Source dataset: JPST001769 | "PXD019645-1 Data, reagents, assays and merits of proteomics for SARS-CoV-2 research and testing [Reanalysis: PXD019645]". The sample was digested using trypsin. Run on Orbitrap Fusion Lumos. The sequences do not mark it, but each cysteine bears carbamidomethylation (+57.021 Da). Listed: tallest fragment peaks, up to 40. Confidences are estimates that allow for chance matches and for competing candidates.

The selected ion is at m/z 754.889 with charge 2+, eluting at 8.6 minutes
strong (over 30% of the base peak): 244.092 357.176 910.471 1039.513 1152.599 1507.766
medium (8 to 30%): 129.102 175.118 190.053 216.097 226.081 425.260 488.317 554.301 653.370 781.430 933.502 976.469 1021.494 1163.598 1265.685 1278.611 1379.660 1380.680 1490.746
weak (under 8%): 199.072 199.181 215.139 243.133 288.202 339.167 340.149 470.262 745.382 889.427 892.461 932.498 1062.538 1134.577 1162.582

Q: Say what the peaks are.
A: 175.118 = y(1) +R; 288.202 = y(2) +I; 425.260 = y(3) +H; 554.301 = y(4) +E; 653.370 = y(5) +V; 781.430 = y(6) +Q; 910.471 = y(7) +E; 1039.513 = y(8) +E; 1152.599 = y(9) +L; 1265.685 = y(10) +L; 244.092 = b(2) +NE; 357.176 = b(3) +L; 470.262 = b(4) +L; 892.461 = y(7)-H2O; 1021.494 = y(8)-H2O; 1134.577 = y(9)-H2O; 226.081 = b(2)-H2O; 339.167 = b(3)-H2O; 340.149 = b(3)-NH3; 216.097 = a(2); 215.139 = int EL-CO; 243.133 = int EL

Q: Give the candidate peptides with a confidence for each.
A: NELLEEQVEHIR 99%

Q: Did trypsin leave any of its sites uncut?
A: Count: 0.